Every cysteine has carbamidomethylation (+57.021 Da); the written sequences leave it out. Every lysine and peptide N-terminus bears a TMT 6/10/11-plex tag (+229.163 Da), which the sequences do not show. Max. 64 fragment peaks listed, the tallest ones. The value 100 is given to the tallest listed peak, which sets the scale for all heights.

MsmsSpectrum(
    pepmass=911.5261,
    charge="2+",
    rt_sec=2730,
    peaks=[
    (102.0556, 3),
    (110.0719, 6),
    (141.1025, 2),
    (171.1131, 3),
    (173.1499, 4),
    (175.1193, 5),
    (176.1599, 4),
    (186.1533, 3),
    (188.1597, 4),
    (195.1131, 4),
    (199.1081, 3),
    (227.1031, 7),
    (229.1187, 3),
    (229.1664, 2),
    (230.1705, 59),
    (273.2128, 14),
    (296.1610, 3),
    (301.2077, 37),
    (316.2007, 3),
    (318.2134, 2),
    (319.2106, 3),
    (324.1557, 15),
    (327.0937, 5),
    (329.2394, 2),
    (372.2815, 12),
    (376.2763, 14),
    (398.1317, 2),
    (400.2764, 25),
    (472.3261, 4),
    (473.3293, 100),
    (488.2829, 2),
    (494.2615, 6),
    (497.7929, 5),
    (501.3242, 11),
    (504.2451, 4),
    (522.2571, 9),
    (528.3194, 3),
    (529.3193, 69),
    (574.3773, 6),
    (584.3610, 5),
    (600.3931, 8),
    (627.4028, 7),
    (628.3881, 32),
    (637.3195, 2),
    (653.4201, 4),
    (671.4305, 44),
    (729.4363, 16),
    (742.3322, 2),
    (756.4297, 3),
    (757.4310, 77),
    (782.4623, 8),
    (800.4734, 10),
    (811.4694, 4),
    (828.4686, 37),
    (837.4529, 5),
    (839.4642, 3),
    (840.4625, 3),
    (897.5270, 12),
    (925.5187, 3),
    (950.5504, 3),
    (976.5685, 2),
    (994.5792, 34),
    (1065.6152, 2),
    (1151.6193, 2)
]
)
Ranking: {"AVEVEAPPEPTPK": 0.99}
PTMs: only the fixed ones
Elemental formula: C77[13C]8H138N16[15N]2O25
Precursor error: +4.8 ppm
Bond coverage: 12 of 12
Neutral mass: 1821.038 Da
Annotation: y1 +K = 376.2763 | y2 +P = 473.3293 | y3 +T = 574.3773 | y4 +P = 671.4305 | y5 +E = 800.4734 | y6 +P = 897.5270 | y7 +P = 994.5792 | y7++ = 497.7929 | y8 +A = 1065.6152 | b1 +A = 301.2077 | b2 +V = 400.2764 | b3 +E = 529.3193 | b4 +V = 628.3881 | b5 +E = 757.4310 | b6 +A = 828.4686 | b7 +P = 925.5187 | b9 +PE = 1151.6193 | y4-H2O = 653.4201 | y5-H2O = 782.4623 | y7-H2O = 976.5685 | a1 = 273.2128 | a2 = 372.2815 | a3 = 501.3242 | a4 = 600.3931 | a5 = 729.4363 | internal-PT-CO = 171.1131 | internal-PP = 195.1131 | internal-PT = 199.1081 | internal-PE = 227.1031 | internal-VE = 229.1187 | internal-PTP = 296.1610 | internal-PPE = 324.1557 | internal-PPEPT = 522.2571 | E immonium = 102.0556 | cleaved tag = 230.1705

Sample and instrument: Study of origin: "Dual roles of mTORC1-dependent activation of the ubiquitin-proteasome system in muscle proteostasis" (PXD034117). Material from Mus musculus was analysed. Sample conditions: material: skeletal muscle. Peptides were produced with trypsin as the protease. Mass spectrometer: Q Exactive HF.